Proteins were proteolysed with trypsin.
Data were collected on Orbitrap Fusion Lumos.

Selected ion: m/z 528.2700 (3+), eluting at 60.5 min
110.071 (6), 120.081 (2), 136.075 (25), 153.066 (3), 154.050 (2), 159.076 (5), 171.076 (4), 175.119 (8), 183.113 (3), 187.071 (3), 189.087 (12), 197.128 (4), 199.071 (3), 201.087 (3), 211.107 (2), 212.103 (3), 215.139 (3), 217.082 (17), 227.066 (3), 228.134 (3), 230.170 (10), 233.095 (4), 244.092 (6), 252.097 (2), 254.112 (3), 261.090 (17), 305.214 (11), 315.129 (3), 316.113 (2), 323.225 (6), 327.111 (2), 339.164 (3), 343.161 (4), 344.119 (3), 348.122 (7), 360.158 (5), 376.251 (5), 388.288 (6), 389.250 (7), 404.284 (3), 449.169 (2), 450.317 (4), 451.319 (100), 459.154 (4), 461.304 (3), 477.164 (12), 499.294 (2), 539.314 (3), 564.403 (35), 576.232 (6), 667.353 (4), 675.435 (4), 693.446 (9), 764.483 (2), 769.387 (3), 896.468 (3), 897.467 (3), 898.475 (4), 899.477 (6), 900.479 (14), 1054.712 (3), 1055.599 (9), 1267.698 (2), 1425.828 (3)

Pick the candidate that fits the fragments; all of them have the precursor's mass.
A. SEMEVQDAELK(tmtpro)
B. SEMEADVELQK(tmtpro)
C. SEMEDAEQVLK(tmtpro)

Candidate A: SEMEVQDAELK(tmtpro). Counting the matched b and y ions gives 8 for A, 4 for B and 5 for C.

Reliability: 99%
Identified fragments: 451.319 (y1) | 564.403 (y2) | 693.446 (y3) | 764.483 (y4) | 217.082 (b2) | 348.122 (b3) | 477.164 (b4) | 576.232 (b5) | 675.435 (y3-H2O) | 199.071 (b2-H2O) | 459.154 (b4-H2O) | 189.087 (a2) | 449.169 (a4) | 159.076 (int. DA-CO) | 187.071 (int. DA) | 201.087 (int. AE) | 228.134 (int. VQ) | 233.095 (int. EM-CO) | 244.092 (int. QD) | 261.090 (int. EM) | 315.129 (int. QDA) | 316.113 (int. DAE) | 343.161 (int. VQD) | 360.158 (int. MEV) | 305.214 (intact tag)